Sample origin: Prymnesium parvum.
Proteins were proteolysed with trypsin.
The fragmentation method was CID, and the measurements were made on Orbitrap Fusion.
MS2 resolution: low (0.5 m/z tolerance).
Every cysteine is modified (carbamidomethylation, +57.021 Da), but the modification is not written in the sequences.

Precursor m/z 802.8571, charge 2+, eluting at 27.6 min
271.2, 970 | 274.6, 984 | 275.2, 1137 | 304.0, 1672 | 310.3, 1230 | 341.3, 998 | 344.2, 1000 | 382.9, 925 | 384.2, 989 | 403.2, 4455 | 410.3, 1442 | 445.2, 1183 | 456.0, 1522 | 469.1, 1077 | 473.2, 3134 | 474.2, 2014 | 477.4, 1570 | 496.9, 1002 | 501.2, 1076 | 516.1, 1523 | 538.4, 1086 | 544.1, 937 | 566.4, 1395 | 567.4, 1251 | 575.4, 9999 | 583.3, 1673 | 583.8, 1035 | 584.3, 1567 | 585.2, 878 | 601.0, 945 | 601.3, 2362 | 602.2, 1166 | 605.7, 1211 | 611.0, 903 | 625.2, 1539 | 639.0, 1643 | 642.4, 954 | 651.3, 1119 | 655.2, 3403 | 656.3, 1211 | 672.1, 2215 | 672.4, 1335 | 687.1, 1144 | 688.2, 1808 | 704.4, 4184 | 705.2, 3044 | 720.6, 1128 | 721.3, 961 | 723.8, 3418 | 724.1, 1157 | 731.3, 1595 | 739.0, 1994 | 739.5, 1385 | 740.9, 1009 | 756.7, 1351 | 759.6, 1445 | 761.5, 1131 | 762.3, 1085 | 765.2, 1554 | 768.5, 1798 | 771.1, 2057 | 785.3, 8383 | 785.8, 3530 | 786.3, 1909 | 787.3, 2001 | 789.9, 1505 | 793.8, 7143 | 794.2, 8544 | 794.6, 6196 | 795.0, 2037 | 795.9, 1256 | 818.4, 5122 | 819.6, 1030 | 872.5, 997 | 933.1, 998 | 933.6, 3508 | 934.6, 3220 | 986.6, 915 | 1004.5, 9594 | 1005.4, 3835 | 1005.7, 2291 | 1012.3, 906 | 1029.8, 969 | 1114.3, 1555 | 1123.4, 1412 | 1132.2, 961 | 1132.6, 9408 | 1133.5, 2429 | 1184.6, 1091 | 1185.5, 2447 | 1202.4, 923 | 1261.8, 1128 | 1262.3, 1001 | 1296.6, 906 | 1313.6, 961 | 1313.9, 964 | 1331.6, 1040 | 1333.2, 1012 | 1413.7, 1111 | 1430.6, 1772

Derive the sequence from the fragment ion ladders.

With a charge of 2+, the precursor at m/z 802.8571 amounts to 1603.700 Da as a neutral molecule.

y ladder, starting at 19.018 for water plus a proton, read from the C-terminus:
y 403.2: +384.2 = a gap (residues unknown)
y 575.4: +172.2 = a gap consistent with A + T, or D + G
y 704.4: +129.0 = E
y 818.4: +114.0 = N
y 933.6: +115.2 = D
y 1004.5: +70.9 = A
y 1132.6: +128.1 = K/Q
Last y ion to whole peptide (MH+): 472.1 = a gap (residues unknown)

Here is the b series, read from the N-terminus and starting from a proton (1.007):
b 344.2: +343.2 = a gap (residues unknown)
b 473.2: +129.0 = E
b 601.3: +128.1 = K/Q
b 787.3: +186.0 = a gap consistent with W, or A + D, or E + G, or S + V
b 1202.4: +415.1 = a gap (residues unknown)
b 1331.6: +129.2 = E
b 1430.6: +99.0 = V
The last b ion falls 156.1 short of MH+ minus water, which corresponds to R

Putting the steps together: [343.2]E(K/Q)ADNE[172.2]EVR. This is not a full sequence.

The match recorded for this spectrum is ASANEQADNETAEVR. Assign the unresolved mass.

ASAN accounts for the 343.2 gap (calc. 343.149).
TA accounts for the 172.2 gap (calc. 172.085).
Its calculated mass is 1603.707 Da, and the precursor gives 1603.700.

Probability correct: 99%
Peaks accounted for:
575.4: y5
1004.5: y9
1132.6: y10
794.2: p-H2O^2+
818.4: y7
403.2: y3
704.4: y6
1005.4: y9 13C
933.6: y8
723.8: y13^2+
473.2: b5
1185.5: b12-NH3
1133.5: y10 13C
601.3: b6
787.3: b8
1430.6: b14
583.3: b6-H2O
445.2: a5
602.2: b6 13C
1184.6: b12-H2O
1331.6: b13
819.6: y7 13C
344.2: b4
1313.6: b13-H2O
1202.4: b12